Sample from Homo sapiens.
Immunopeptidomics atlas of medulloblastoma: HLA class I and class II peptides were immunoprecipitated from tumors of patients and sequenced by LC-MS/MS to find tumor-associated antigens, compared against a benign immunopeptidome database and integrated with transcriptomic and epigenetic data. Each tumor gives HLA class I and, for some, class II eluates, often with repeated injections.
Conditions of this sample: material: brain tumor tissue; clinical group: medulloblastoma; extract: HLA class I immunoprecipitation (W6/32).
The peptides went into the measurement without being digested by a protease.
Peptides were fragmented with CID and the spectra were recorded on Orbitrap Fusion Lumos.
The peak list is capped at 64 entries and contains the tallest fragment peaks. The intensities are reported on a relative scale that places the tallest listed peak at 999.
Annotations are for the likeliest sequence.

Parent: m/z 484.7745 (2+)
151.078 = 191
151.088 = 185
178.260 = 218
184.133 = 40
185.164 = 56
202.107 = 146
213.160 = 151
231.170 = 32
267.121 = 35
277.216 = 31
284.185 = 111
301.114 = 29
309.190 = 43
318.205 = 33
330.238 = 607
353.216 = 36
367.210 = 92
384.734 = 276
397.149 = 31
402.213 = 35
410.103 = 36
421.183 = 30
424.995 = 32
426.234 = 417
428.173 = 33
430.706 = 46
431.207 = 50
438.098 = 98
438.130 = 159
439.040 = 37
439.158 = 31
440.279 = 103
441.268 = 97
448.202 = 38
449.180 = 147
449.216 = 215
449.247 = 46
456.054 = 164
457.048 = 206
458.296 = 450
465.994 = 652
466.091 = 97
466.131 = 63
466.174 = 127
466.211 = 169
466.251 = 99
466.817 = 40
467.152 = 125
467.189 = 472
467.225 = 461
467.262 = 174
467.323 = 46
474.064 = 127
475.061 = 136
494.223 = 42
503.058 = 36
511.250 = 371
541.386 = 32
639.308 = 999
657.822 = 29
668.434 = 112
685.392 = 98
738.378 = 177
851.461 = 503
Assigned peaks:
mz,ion
639.308,b6
330.238,y3
851.461,b8
458.296,y4
511.250,b5
738.378,b7
213.160,y2-18
668.434,y6
441.268,y4-17
494.223,b5-17
231.170,y2
301.114,b3
Best match: GENPLQVLV, probability 99%
Modified residues: none
Monoisotopic mass: 967.5338 Da
Precursor error: +0.6 ppm
Explained intensity: 36%
Bonds covered: 5 of 8
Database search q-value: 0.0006
From protein: Small ribosomal subunit protein uS7 (RPS5, P46782)
Residues: 105-113
Protein's organism: Homo sapiens
Residues the ladder does not order: G1-N3, P4-L5